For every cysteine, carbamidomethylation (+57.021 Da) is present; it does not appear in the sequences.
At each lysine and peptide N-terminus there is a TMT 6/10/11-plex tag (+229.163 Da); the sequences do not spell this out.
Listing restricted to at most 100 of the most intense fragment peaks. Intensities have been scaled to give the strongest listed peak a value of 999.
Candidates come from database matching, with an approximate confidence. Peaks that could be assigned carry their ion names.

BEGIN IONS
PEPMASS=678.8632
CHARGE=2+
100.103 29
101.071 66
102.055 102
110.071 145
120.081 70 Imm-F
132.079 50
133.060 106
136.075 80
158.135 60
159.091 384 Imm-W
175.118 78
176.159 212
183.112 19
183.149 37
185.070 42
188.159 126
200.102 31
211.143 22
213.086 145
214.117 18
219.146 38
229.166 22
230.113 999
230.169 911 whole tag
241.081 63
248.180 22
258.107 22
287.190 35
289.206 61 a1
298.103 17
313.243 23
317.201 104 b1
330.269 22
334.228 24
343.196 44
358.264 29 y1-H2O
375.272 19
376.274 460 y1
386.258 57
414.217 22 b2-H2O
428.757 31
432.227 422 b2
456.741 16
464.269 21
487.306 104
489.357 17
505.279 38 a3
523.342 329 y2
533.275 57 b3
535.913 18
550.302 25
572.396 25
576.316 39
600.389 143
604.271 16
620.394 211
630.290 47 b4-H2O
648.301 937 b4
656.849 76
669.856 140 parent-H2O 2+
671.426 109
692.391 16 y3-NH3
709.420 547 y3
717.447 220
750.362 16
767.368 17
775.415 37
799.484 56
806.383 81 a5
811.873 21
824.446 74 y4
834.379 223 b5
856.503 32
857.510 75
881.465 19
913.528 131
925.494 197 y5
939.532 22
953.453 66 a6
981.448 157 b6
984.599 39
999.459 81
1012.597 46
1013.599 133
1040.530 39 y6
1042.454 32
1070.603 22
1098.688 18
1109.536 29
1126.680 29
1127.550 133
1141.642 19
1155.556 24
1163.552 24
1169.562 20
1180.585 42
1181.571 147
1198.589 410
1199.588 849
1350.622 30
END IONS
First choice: SDTDWFK
ID confidence: 99%
Elemental formula: C57[13C]8H95N11[15N]2O18 | Mass error: -0.6 ppm | Matched intensity: 46% | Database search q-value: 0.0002 | From protein: Choline/carnitine acyltransferase domain-containing protein (NEMVEDRAFT_v1g167183, A7S6T0) | Taxon: Nematostella vectensis | Observed mass: 1355.712 Da | Residues the ladder does not order: none

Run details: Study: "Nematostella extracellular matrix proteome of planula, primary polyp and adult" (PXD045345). In terms of species, the sample is from Nematostella vectensis. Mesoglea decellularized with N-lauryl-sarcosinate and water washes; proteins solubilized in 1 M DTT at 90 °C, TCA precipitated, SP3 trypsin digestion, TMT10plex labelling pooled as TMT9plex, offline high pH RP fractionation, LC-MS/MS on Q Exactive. Cleaved with trypsin. Instrument: Q Exactive.